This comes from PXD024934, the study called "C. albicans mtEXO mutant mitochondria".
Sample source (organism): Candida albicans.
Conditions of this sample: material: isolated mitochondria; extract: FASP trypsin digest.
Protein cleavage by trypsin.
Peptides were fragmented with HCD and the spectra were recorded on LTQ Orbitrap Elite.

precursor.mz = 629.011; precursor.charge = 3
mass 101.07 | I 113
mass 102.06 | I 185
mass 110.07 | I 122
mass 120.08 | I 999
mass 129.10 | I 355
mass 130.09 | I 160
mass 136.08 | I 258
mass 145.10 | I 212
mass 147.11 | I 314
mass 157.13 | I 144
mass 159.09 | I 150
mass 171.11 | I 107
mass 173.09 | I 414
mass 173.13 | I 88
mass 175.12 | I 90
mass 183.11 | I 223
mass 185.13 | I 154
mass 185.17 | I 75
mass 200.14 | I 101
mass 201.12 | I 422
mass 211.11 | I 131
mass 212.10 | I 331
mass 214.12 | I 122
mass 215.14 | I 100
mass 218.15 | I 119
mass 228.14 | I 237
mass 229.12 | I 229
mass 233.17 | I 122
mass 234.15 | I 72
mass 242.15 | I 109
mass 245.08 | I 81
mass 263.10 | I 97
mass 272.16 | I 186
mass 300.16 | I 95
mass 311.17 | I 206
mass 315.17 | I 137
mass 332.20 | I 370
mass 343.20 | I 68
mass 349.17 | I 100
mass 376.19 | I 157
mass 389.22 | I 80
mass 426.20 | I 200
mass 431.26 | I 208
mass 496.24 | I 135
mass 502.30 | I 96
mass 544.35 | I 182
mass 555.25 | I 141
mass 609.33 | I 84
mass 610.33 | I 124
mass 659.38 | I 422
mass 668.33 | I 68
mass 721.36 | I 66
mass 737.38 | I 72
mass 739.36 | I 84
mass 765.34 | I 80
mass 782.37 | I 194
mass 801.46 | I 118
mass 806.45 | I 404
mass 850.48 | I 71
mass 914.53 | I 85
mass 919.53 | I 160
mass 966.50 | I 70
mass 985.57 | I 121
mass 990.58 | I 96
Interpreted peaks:
147.11 y1 +K
218.15 y2 +A
332.20 y3 +N
431.26 y4 +V
544.35 y5 +I
659.38 y6 +D
806.45 y7 +F
919.53 y8 +L
990.58 y9 +A
228.14 b2 +LN
782.37 b7
966.50 b9 +LA
129.10 y1-18
130.09 y1-17
201.12 y2-17
315.17 y3-17
211.11 b2-17
765.34 b7-17
200.14 a2
157.13 internal LA-28
185.13 internal LA
212.10 internal NP
214.12 internal NV
229.12 internal DI
245.08 internal DE
263.10 internal FD
311.17 internal PNV
376.19 internal LFD
426.20 internal PNVD
555.25 internal PNVDE
668.33 internal PNVDEL
102.06 E immonium
120.08 F immonium
Best match: LNPNVDELALFDIVNAK
Match confidence: very high
Other candidates: none close
Share of listed intensity explained: 65% | Protein's organism: Candida albicans
Another precursor seems to contribute: TAVALDAILNQK (2+), giving b2 173.09, b3 272.16, b4 343.20, y3 389.22, y4 502.30, y7 801.46, y9 985.57